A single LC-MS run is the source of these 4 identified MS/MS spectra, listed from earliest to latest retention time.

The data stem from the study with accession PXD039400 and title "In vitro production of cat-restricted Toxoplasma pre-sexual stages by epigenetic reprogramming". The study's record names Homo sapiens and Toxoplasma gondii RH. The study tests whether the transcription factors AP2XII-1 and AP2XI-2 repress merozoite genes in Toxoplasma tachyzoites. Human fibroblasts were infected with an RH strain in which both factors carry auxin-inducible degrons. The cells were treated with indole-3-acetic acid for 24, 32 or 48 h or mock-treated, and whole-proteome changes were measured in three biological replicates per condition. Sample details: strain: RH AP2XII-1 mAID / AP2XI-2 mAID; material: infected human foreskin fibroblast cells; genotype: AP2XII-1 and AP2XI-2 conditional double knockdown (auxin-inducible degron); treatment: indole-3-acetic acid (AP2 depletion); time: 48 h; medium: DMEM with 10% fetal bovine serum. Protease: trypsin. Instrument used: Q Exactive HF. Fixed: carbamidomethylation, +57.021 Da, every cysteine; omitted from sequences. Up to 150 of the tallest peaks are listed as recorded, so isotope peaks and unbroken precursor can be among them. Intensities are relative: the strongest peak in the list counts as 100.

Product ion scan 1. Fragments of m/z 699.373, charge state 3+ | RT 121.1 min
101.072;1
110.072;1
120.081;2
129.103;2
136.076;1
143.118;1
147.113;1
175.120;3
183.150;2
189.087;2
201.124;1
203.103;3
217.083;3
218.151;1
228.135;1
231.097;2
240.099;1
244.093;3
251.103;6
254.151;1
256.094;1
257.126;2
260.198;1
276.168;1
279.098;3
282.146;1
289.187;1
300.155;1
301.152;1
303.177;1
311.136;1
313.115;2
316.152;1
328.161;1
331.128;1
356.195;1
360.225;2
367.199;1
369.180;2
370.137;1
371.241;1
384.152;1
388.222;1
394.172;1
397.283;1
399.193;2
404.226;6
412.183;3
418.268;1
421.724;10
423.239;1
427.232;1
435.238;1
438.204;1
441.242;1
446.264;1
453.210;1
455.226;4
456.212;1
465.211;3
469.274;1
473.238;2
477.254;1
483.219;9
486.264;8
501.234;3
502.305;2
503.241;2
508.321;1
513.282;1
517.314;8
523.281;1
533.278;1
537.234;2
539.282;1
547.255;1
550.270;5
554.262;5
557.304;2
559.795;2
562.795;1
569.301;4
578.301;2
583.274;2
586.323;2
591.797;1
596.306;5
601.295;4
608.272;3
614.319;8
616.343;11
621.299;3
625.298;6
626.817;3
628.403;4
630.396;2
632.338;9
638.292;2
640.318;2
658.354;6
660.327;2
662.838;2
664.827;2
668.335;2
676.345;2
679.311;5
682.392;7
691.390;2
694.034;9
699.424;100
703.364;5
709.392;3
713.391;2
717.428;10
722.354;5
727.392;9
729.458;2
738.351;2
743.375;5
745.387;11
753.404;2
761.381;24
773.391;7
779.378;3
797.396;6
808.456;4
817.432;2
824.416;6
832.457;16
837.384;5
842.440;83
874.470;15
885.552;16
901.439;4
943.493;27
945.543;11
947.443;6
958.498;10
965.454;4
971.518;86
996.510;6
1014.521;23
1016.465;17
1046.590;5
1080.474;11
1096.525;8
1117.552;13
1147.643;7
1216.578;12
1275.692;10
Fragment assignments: y1 +K 147.113, y2 +A 218.151, y3 +A 289.187, y4 +A 360.225, y6 +AA 502.305, y7 +N 616.343, y8 +E 745.387, y9 +P 842.440, y9++ 421.724, y10 +T 943.493, y11 +A 1014.521, b4 331.128, b6 +GL 501.234, b7 +L 614.319, b8 +L 727.392, y1-H2O 129.103, y2-NH3 201.124, y9-H2O 824.416, y11-H2O 996.510, y12-H2O++ 562.795, y13-H2O++ 626.817, y14-H2O++ 676.345, b4-H2O 313.115, b5-H2O 370.137, b6-H2O 483.219, b7-H2O 596.306, b8-H2O 709.392, b9-H2O 808.456, a6 473.238, a7 586.323, internal-NAA 257.126, internal-EGL-H2O 282.146, internal-EGL 300.155, internal-QAT 301.152, internal-QQA 328.161, internal-VQQ 356.195, internal-GLLL 397.283, internal-ATPE 399.193, internal-PENA 412.183, internal-VQQA 427.232, internal-PENAAA 554.262, Q immonium 101.072
Putative IDs:
1) GGSEGLLLVQQATPENAAAAAK (prob. 0.90)
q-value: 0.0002
Precursor neutral mass: 2095.097 Da
Residues whose order the peaks leave open: G1-E4, G5-L6, V9-Q11
Probable second peptide in the scan: SEVDVATITVDQDTADM(ox)LR (3+), giving y1 175.120, b2 217.083, b3 316.152, y3 435.238, y4 550.270, y6 722.354, y7 837.384, y9 1080.474

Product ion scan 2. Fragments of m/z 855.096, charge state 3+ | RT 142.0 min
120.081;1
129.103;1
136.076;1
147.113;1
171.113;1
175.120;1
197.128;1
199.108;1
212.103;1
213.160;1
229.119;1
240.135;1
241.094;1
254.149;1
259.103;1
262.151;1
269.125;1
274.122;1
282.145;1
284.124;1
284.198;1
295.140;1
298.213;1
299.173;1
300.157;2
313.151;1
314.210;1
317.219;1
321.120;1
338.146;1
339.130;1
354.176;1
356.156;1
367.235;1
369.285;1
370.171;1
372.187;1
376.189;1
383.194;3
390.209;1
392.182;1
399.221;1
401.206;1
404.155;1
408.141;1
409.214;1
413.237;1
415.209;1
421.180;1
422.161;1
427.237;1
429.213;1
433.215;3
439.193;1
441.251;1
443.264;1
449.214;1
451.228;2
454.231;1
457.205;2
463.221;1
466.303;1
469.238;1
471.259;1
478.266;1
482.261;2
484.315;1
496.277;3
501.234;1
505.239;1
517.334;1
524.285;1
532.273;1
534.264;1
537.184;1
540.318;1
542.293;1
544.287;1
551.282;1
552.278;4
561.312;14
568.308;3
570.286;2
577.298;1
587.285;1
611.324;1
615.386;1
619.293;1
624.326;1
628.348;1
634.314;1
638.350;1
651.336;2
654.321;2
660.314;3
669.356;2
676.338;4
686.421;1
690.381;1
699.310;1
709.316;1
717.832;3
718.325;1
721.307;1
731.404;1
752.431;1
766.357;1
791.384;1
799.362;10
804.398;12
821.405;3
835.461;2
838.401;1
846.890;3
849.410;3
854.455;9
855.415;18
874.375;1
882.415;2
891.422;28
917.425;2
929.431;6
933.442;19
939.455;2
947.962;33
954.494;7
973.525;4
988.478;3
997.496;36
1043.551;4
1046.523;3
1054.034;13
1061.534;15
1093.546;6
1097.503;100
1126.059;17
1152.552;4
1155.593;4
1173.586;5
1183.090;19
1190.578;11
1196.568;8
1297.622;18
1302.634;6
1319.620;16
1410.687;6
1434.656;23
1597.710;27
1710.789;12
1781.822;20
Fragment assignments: y1 +R 175.120, y2 +S 262.151, y3 +N 376.189, y4 +G 433.215, y5 +K 561.312, y6 +D 676.338, y7 +Q 804.398, y8 +E 933.442, y9 +K 1061.534, y10 +E 1190.578, y11 +E 1319.620, y11++ 660.314, y12 +D 1434.656, y12++ 717.832, y13 +Y 1597.710, y13++ 799.362, y14 +L 1710.789, y15 +A 1781.822, y15++ 891.422, y16++ +I 947.962, y17++ +V 997.496, y18++ +I 1054.034, y20++ +GS 1126.059, y21++ +N 1183.090, b2 +TP 199.108, b3 +N 313.151, b4 +G 370.171, b5 +S 457.205, b6 +I 570.286, b7 +V 669.356, y4-H2O 415.209, y5-NH3 544.287, y10-NH3++ 587.285, y12-NH3++ 709.316, y14-H2O++ 846.890, y15-H2O++ 882.415, y16-NH3++ 939.455, y17-H2O++ 988.478, b3-H2O 295.140, b5-H2O 439.193, b6-H2O 552.278, b9-H2O 835.461, a2 171.113, a5 429.213, a6 542.293, prec-NH3+++ 849.410, internal-PN 212.103, internal-IV 213.160, internal-NGS-H2O 241.094, internal-NGS 259.103, internal-PNG 269.125, internal-VIA 284.198, internal-IAL 298.213, internal-PNGS 356.156, internal-QDK 372.187, internal-LYD 392.182, internal-YDE 408.141, internal-ALYD 463.221, internal-PNGSI 469.238, internal-KEQD 501.234, internal-YDEE 537.184, internal-PNGSIV 568.308, Y immonium 136.076
Putative IDs:
1) TPNGSIVIALYDEEKEQDKGNSR (prob. 0.99)
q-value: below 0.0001
Precursor neutral mass: 2562.266 Da
Residues whose order the peaks leave open: T1-P2

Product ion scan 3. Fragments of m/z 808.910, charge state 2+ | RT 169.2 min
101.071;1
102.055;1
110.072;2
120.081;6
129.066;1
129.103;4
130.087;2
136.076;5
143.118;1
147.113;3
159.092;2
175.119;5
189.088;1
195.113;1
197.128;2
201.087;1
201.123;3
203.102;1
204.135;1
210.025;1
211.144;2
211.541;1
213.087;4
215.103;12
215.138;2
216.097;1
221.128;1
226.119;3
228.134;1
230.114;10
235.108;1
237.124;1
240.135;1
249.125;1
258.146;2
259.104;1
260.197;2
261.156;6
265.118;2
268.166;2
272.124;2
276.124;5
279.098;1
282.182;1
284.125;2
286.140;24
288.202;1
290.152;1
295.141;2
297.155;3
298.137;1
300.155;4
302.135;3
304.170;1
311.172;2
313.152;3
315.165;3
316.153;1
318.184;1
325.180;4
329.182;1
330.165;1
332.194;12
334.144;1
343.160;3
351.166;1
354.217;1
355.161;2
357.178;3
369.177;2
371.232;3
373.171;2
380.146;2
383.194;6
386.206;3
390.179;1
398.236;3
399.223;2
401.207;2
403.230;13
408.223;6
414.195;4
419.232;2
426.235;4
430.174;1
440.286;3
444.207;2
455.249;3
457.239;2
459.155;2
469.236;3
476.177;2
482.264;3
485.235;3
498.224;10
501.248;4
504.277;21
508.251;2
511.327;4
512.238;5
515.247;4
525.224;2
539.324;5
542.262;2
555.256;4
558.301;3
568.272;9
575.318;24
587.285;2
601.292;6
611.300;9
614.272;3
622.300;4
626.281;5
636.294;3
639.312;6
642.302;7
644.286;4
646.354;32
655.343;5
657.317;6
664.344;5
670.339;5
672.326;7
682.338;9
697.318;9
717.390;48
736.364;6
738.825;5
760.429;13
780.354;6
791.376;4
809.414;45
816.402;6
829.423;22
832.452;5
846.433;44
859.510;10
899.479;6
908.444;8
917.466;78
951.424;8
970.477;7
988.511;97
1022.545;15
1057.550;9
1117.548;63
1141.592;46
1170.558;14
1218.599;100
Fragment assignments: y1 +K 147.113, y2 +G 204.135, y3 +G 261.156, y4 +A 332.194, y5 +A 403.230, y6 +T 504.277, y7 +A 575.318, y8 +A 646.354, y9 +A 717.390, y10 +E 846.433, y11 +A 917.466, y12 +A 988.511, y13 +E 1117.548, y14 +T 1218.599, b2 +VD 215.103, b3 +A 286.140, b4 +L 399.223, y1-H2O 129.103, y1-NH3 130.087, y4-NH3 315.165, y5-NH3 386.206, y14-NH3++ 601.292, b5-H2O 482.264, b6-H2O 611.300, b7-H2O 682.338, a3 258.146, a4 371.232, internal-AG-CO 101.071, internal-AG 129.066, internal-LT-H2O 197.128, internal-EA 201.087, internal-LT 215.138, internal-EAA 272.124, internal-TEA-H2O 284.125, internal-DAL 300.155, internal-TEA 302.135, internal-AAEA 343.160, internal-TEAA 373.171, E immonium 102.055
Putative IDs:
1) VDALTEAAEAAATAAGGK (prob. 0.99)
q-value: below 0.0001
Precursor neutral mass: 1615.805 Da
Residues whose order the peaks leave open: V1-D2

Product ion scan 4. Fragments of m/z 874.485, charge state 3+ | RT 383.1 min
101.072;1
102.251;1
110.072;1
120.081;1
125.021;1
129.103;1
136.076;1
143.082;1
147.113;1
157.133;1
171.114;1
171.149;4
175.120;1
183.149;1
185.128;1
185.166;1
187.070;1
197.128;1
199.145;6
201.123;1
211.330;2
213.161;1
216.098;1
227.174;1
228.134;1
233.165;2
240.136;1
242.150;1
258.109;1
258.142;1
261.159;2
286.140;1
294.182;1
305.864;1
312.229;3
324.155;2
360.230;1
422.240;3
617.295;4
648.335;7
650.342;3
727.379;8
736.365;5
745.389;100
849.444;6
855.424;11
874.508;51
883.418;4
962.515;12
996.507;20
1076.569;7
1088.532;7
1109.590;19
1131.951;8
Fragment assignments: y1 +K 147.113, y3 +FQ 422.240, y5 +PE 648.335, y6 +P 745.389, y9 +NTQ 1088.532, b2 +VV 199.145, b3 +L 312.229, y1-H2O 129.103, y2-NH3 258.142, y6-H2O 727.379, a2 171.149, internal-VL-CO 185.166, internal-VL 213.161, internal-NT 216.098, internal-IL 227.174, internal-LN 228.134, internal-LF-CO 233.165, internal-LF 261.159, internal-PPE 324.155, internal-VLF 360.230, Q immonium 101.072, H immonium 110.072, F immonium 120.081
Putative IDs:
1) VVLFLNELEHILLNTQPPEFQK (prob. 0.90)
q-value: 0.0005
Precursor neutral mass: 2620.433 Da
Residues whose order the peaks leave open: F4-L13, N14-Q16, P18-E19, F20-Q21